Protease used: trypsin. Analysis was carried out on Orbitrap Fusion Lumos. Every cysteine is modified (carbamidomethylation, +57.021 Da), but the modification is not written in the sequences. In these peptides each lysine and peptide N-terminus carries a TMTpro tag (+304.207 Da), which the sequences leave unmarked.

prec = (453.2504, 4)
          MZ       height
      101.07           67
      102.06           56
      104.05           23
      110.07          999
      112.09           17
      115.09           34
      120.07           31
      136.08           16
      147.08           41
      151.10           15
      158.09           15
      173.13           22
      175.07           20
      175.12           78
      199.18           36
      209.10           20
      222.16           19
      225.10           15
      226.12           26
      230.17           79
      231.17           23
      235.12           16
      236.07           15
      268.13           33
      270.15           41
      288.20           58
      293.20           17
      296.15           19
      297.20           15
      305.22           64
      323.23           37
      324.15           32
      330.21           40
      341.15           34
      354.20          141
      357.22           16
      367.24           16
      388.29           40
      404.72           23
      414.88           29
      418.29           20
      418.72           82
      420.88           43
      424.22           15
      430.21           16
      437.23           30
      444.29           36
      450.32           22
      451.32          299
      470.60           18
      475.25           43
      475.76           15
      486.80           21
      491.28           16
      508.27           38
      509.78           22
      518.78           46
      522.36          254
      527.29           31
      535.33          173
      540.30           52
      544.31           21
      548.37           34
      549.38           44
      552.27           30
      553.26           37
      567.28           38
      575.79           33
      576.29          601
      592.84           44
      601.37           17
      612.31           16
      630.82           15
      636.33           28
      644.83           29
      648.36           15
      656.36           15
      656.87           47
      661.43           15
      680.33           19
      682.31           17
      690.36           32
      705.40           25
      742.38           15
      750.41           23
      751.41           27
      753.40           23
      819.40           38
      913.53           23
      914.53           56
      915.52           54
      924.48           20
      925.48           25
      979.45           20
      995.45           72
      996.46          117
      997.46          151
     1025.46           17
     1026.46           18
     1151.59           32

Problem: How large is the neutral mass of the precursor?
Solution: It is 1808.972 Da, since (m/z − 1.00728) × 4 gives that value.

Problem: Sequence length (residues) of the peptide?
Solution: Length: 10 residues.

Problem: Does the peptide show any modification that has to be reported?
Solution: No, nothing to report.

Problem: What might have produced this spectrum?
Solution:
1) RMDEISDHAK (prob. 0.99)

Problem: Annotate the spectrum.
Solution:
* 102.06 = imm E
* 104.05 = imm M
* 110.07 = imm H
* 112.09 = imm R-NH3
* 209.10 = HA internal
* 231.17 = b(1)++
* 305.22 = whole tag
* 330.21 = y(3)++
* 354.20 = b(3)++
* 418.72 = b(4)++
* 430.21 = b(8)+++
* 451.32 = y(1)
* 475.25 = b(5)++
* 509.78 = b(6)-H2O++
* 518.78 = b(6)++
* 522.36 = y(2)
* 567.28 = b(7)-H2O++
* 576.29 = b(7)++
* 644.83 = b(8)++
* 680.33 = b(9)++
* 690.36 = b(3)-NH3
* 819.40 = b(4)-NH3
* 1151.59 = b(7)

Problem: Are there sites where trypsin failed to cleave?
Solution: 1 left uncut: after R1.